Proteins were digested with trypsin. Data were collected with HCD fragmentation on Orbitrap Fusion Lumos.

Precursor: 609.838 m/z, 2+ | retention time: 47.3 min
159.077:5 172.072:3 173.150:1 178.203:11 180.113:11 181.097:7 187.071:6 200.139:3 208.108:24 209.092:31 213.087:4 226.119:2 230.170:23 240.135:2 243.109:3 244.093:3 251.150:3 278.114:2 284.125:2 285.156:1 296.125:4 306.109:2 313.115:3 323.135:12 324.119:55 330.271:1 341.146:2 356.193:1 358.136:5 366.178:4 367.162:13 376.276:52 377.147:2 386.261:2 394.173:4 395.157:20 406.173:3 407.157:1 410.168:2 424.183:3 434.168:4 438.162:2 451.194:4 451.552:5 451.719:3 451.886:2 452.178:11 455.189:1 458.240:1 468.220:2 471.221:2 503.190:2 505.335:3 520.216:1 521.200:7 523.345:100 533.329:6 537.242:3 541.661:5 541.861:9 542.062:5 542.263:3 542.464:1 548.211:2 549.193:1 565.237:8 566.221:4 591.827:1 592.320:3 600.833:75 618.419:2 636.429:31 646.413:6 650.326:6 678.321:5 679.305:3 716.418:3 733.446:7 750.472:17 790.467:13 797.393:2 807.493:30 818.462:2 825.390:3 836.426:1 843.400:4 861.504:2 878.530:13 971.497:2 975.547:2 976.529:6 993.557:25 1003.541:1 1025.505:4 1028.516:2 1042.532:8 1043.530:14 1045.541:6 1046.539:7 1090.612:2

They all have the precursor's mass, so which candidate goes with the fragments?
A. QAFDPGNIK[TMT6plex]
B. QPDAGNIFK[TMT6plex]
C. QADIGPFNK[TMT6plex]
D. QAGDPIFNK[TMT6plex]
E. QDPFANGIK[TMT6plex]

Chosen: B (QPDAGNIFK[TMT6plex]). Matches (b and y ions) = 3 for A, 11 for B, 3 for C, 4 for D and 6 for E.

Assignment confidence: 99%
Interpreted peaks:
  523.35 y2
  600.83 parent-H2O++
  324.12 b3-NH3
  376.28 y1
  636.43 y3
  209.09 b2-NH3
  807.49 y5
  993.56 y7
  208.11 b2-H2O
  230.17 intact tag
  395.16 b4-NH3
  750.47 y4
  878.53 y6
  790.47 y5-NH3
  323.14 b3-H2O
  452.18 b5-NH3
  565.24 b6-H2O
  733.45 y4-NH3
  187.07 internal DA
  976.53 y7-NH3
  678.32 b7-H2O
  159.08 internal DA-CO
  358.14 internal DAGN
  843.40 b8
  566.22 b6-NH3
  394.17 b4-H2O
  451.19 b5-H2O
  213.09 internal PD
  679.31 b7-NH3
  243.11 internal AGN
  505.34 y2-H2O
  172.07 internal GN
  825.39 b8-H2O
  244.09 internal DAG
  341.15 b3
  226.12 b2
  284.13 internal PDA
  861.50 y6-NH3
  618.42 y3-H2O
  1090.61 y8
  975.55 y7-H2O
  285.16 internal GNI
  356.19 internal AGNI
  455.19 internal PDAGN